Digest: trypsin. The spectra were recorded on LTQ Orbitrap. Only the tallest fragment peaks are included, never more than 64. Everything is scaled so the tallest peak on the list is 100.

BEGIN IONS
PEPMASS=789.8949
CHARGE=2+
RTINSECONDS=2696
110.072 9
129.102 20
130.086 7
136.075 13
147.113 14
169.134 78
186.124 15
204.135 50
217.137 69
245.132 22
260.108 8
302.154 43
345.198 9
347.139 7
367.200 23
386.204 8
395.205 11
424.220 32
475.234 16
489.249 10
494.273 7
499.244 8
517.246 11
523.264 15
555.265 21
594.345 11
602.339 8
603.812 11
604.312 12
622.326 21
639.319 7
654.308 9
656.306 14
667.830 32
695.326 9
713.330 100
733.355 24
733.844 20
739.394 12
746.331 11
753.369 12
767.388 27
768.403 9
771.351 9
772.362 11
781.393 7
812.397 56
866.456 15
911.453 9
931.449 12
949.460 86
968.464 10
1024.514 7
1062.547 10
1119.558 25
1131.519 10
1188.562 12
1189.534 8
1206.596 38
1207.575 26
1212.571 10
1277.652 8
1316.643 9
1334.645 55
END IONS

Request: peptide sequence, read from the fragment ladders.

The precursor's neutral mass is 1577.775 Da, given m/z 789.8949 and charge 2+.

From a start of water plus a proton (19.018), the y ions read from the C-terminal end:
y1 147.113: +128.095 = K
y2 204.135: +57.022 = G
y3 367.200: +163.065 = Y
y4 424.220: +57.020 = G
y5 555.265: +131.045 = M
y6 656.306: +101.041 = T
y7 713.330: +57.024 = G
y8 812.397: +99.067 = V
y9 949.460: +137.063 = H
y10 1062.547: +113.087 = L/I
y11 1119.558: +57.011 = G
y12 1206.596: +87.038 = S
y13 1277.652: +71.056 = A
Gap between the last y ion and the whole peptide (MH+): 301.13 = residues not identified by this step

Take a proton (1.007) as the start and read the b series from the N-terminus:
b2 245.132: +244.125 = a gap that may be F + P, or L/I + M (this step gives no order)
b3 302.154: +57.022 = G
b? 517.246: +215.092 = a gap that may be N + T, or Q + S (this step gives no order)
b? 767.388: +250.142 = a gap that may be H + L/I (this step gives no order)
b? 866.456: +99.068 = V
b? 1024.514: +158.058 = a gap that may be A + S, or G + T (this step gives no order)
b? 1212.571: +188.057 = a gap that may be G + M (this step gives no order)
Between the last b ion and the whole peptide (MH+ - H2O): 348.20 = residues not identified by this step

These steps get as far as [gap 244.125]GASGLHVGTMGYGK, leaving the gaps open. Any L could be I.

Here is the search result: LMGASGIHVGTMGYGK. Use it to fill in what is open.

244.125: LM, 244.125 by calculation
Its calculated mass is 1577.769 Da, and the precursor gives 1577.775.

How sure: 99%
Peak labels: 110.072: H immonium; 129.102: y(1)-H2O; 130.086: y(1)-NH3; 136.075: Y immonium; 147.113: y(1); 186.124: y(2)-H2O; 204.135: y(2); 217.137: a(2); 245.132: b(2); 260.108: internal MGA; 302.154: b(3); 347.139: internal MGAS; 367.200: y(3); 395.205: internal SGIH; 424.220: y(4); 475.234: y(9)++; 489.249: a(6); 517.246: b(6); 523.264: y(10)-NH3++; 555.265: y(5); 639.319: y(13)++; 656.306: y(6); 667.830: y(14)++; 695.326: y(7)-H2O; 713.330: y(7); 733.355: y(15)++; 739.394: a(8); 767.388: b(8); 781.393: precursor-NH3++; 812.397: y(8); 866.456: b(9); 931.449: y(9)-H2O; 949.460: y(9); 1024.514: b(11); 1062.547: y(10); 1119.558: y(11); 1206.596: y(12); 1212.571: b(13); 1277.652: y(13); 1316.643: y(14)-H2O; 1334.645: y(14)